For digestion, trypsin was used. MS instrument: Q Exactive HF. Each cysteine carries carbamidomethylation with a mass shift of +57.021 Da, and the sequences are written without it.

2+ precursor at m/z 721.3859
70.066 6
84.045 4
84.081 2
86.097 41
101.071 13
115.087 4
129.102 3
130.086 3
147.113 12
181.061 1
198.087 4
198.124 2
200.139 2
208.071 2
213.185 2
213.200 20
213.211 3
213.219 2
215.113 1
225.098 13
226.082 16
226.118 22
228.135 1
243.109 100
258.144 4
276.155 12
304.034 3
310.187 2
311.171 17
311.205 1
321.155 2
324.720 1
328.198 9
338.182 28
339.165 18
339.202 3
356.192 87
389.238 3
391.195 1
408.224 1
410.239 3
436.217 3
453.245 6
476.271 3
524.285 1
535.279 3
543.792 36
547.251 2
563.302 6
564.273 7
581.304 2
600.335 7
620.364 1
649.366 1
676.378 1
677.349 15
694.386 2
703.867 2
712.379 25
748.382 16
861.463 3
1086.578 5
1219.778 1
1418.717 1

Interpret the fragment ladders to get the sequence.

With a charge of 2+, the precursor at m/z 721.3859 amounts to 1440.757 Da as a neutral molecule.

Reading the y ions from the C-terminus, with water plus a proton (19.018) as the start:
y1 147.113: +128.095 = K
y2 276.155: +129.042 = E
y3 389.238: +113.083 = L/I
y4 476.271: +87.033 = S
y5 563.302: +87.031 = S
y6 677.349: +114.047 = N
y7 748.382: +71.033 = A
y8 861.463: +113.081 = L/I
y10 1086.578: +225.115 = perhaps P + Q (order unknown)
Between the last y ion and the whole peptide (MH+): 355.19 = a gap of unknown composition

The b-ion series, read from the N-terminus, with a start of 1.007 (one proton):
b2 243.109: +242.102 = perhaps N + Q (order unknown)
b3 356.192: +113.083 = L/I
b4 453.245: +97.053 = P
b5 581.304: +128.059 = Q
b6 694.386: +113.082 = L/I

Sequence with mass gaps: [242.102]LPQLANSSLEK. L = Leu or Ile.

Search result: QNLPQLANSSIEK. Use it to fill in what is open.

Gap 242.102 -> QN (242.102)
Total: 1440.757 Da calculated, 1440.757 Da from the precursor.

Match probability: 99%
Peak labels: 70.07 (P immonium); 84.05 (E-H2O immonium); 84.08 (K-NH3 immonium); 86.10 (L/I immonium); 101.07 (a1); 129.10 (y1-H2O); 130.09 (y1-NH3); 147.11 (y1); 198.12 (int. PQ-CO); 200.14 (int. NL-CO); 215.11 (a2); 225.10 (b2-H2O); 226.08 (b2-NH3); 226.12 (int. PQ); 228.14 (int. NL); 243.11 (b2); 258.14 (y2-H2O); 276.16 (y2); 328.20 (a3); 338.18 (b3-H2O); 339.17 (b3-NH3); 339.20 (int. LPQ); 356.19 (b3); 389.24 (y3); 410.24 (int. PQLA); 436.22 (b4-NH3); 453.25 (b4); 476.27 (y4); 524.29 (int. PQLAN); 535.28 (y10-NH3++); 543.79 (y10++); 563.30 (y5); 564.27 (b5-NH3); 581.30 (b5); 600.34 (y11++); 676.38 (b6-H2O); 677.35 (y6); 694.39 (b6); 712.38 (precursor-H2O++); 748.38 (y7); 861.46 (y8); 1086.58 (y10)